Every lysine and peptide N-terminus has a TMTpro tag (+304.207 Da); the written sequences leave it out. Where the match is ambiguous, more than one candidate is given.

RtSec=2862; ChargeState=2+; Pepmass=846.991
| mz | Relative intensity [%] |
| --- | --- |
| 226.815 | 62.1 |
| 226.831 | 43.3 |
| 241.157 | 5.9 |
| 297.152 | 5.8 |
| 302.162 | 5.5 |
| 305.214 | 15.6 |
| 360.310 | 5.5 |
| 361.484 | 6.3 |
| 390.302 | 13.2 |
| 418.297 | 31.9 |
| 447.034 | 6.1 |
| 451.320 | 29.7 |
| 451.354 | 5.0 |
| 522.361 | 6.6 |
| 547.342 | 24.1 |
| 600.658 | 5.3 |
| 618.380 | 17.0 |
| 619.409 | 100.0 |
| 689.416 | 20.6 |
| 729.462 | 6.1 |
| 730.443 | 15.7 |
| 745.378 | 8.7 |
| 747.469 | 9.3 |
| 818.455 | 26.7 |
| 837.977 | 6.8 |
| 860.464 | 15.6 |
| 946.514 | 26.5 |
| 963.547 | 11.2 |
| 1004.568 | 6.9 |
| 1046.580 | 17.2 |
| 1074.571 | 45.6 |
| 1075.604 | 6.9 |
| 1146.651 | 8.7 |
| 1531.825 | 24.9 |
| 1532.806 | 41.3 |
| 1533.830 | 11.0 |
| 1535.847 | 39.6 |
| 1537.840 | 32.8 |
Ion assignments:
y3 619.409
b7 1074.571
b1 418.297
y1 451.320
b5 818.455
b6 946.514
b2 547.342
b4 689.416
a7 1046.580
b3 618.380
y4-NH3 730.443
cleaved tag 305.214
a1 390.302
y4 747.469
y8 1146.651
y6 1004.568
y7 1075.604
parent-H2O 2+ 837.977
y2 522.361
y4-H2O 729.462
Leading candidate: IEAAEQQPAK, 99%
Elemental formula: C62[13C]14H127N15[15N]4O23; Matched intensity: 56%; Bond coverage: 9 of 9; Protein match: ATP synthase epsilon chain (atpC, Q6MGM8); Position in protein: 130-139; Residues the ladder does not order: none

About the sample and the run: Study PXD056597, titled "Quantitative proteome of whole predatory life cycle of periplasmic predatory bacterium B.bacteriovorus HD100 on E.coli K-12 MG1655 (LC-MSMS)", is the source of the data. The sample derives from Bdellovibrio bacteriovorus HD100. Sample conditions: strain: HD100 and K-12 MG1655; material: cell pellet; genotype: wild type; medium: Ca/HEPES buffer. Enzymatic digestion was performed using trypsin. Acquisition instrument: Orbitrap Fusion Lumos.